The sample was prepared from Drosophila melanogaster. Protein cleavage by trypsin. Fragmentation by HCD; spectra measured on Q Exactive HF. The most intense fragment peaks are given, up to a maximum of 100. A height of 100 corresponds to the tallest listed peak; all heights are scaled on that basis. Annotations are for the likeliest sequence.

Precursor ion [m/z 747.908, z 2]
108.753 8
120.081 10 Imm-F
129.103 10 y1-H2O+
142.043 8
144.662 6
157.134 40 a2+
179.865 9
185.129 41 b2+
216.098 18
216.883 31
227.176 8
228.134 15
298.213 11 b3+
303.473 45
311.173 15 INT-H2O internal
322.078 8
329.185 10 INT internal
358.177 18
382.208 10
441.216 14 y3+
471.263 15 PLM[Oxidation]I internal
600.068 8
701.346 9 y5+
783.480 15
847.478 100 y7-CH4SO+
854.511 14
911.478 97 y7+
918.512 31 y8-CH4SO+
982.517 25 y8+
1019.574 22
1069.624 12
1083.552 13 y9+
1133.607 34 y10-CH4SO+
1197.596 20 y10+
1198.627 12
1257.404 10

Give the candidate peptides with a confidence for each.
* ALINTAPLM[Oxidation]IFM[Oxidation]K 99%

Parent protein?
LD40224p (Grx3, Q9VJZ6), residues 124 to 136.